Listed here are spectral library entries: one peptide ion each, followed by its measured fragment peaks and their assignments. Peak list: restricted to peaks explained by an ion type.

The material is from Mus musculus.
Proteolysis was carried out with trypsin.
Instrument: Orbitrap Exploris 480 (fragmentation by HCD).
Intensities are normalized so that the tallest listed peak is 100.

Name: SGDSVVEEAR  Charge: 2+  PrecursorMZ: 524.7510
[112.086,7] imm R-NH3
[117.066,11] a2
[145.060,24] b2
[158.092,13] y1-NH3
[175.119,51] y1
[242.077,6] b3-H2O
[246.155,20] y2
[260.087,24] b3
[329.108,18] b4-H2O
[347.121,10] b4
[375.199,11] y3
[428.172,8] b5-H2O
[504.240,35] y4
[603.309,100] y5
[702.376,27] y6
[789.410,30] y7
[904.440,10] y8
Match confidence: very strong, 99%

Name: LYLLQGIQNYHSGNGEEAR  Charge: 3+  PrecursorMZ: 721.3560
[110.071,45] imm H
[136.076,81] imm Y
[175.119,19] y1
[186.088,17] QG internal
[199.180,19] LL-CO internal
[227.175,9] LL internal
[242.150,19] LQ internal
[243.108,10] QN internal
[246.156,20] y2
[249.159,97] a2
[277.154,100] b2
[299.171,20] LQG internal
[372.227,11] b3-H2O
[375.198,8] y3
[390.239,32] b3
[478.714,10] y9++
[561.263,9] y5
[629.305,40] y17+++
[681.296,11] y12++
[732.325,26] y7
[757.834,9] y14-NH3++
[766.346,35] y14++
[819.358,59] y8
[821.371,24] y15-H2O++
[821.865,41] y15-NH3++
[830.372,11] y15++
[878.404,7] y16-NH3++
[886.922,18] y16++
[943.465,9] y17++
[956.417,56] y9
[1119.480,25] y10
[1233.522,25] y11
[1344.565,7] y12-NH3
[1361.587,17] y12
[1531.685,7] y14
Match confidence: very strong, 99%